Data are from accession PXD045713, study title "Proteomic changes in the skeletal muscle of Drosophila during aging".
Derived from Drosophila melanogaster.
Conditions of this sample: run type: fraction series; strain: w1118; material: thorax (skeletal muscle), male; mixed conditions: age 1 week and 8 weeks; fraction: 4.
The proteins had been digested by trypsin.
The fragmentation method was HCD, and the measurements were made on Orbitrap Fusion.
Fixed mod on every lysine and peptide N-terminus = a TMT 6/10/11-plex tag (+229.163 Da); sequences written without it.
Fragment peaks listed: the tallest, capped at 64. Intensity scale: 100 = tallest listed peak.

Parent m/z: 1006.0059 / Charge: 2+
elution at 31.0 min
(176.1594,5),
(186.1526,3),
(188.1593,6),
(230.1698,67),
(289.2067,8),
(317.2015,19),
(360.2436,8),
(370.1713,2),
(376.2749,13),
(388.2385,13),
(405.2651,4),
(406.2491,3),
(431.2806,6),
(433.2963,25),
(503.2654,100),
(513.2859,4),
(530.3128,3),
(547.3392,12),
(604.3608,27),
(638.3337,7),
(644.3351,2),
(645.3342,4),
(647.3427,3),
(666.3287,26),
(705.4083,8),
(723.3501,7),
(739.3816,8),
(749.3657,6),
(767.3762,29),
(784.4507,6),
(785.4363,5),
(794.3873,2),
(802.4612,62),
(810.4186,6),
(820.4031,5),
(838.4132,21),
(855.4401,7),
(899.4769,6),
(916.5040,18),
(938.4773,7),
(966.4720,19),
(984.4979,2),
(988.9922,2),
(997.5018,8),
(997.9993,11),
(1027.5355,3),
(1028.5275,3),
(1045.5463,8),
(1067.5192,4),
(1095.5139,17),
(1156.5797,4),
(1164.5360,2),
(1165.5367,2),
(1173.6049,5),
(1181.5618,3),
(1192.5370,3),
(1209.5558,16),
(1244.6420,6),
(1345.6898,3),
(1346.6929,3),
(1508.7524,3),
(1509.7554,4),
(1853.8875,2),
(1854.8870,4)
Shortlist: {"SADYTAQENPTGNGK": "99%"}
Precursor error: -4.3 ppm
Matched intensity: 90%
Source protein: Purine nucleoside phosphorylase (CG16760, Q7KV94)
Neutral mass: 2009.997 Da
Order taken from the database: none
Annotation:
(176.1594,5) ?,
(186.1526,3) ?,
(188.1593,6) ?,
(230.1698,67) tag ion,
(289.2067,8) a1,
(317.2015,19) b1,
(360.2436,8) a2,
(370.1713,2) int. NPTG,
(376.2749,13) y1,
(388.2385,13) b2,
(405.2651,4) ?,
(406.2491,3) ?,
(431.2806,6) ?,
(433.2963,25) y2,
(503.2654,100) b3,
(513.2859,4) ?,
(530.3128,3) y3-NH3,
(547.3392,12) y3,
(604.3608,27) y4,
(638.3337,7) a4,
(644.3351,2) ?,
(645.3342,4) ?,
(647.3427,3) ?,
(666.3287,26) b4,
(705.4083,8) y5,
(723.3501,7) ?,
(739.3816,8) a5,
(749.3657,6) b5-H2O,
(767.3762,29) b5,
(784.4507,6) y6-H2O,
(785.4363,5) y6-NH3,
(794.3873,2) ?,
(802.4612,62) y6,
(810.4186,6) a6,
(820.4031,5) b6-H2O,
(838.4132,21) b6,
(855.4401,7) ?,
(899.4769,6) y7-NH3,
(916.5040,18) y7,
(938.4773,7) a7,
(966.4720,19) b7,
(984.4979,2) ?,
(988.9922,2) ?,
(997.5018,8) precursor-NH3++,
(997.9993,11) precursor-NH3++ isotope,
(1027.5355,3) y8-H2O,
(1028.5275,3) y8-NH3,
(1045.5463,8) y8,
(1067.5192,4) a8,
(1095.5139,17) b8,
(1156.5797,4) y9-NH3,
(1164.5360,2) ?,
(1165.5367,2) ?,
(1173.6049,5) y9,
(1181.5618,3) a9,
(1192.5370,3) b9-NH3,
(1209.5558,16) b9,
(1244.6420,6) y10,
(1345.6898,3) y11,
(1346.6929,3) y11 isotope,
(1508.7524,3) y12,
(1509.7554,4) y12 isotope,
(1853.8875,2) ?,
(1854.8870,4) ?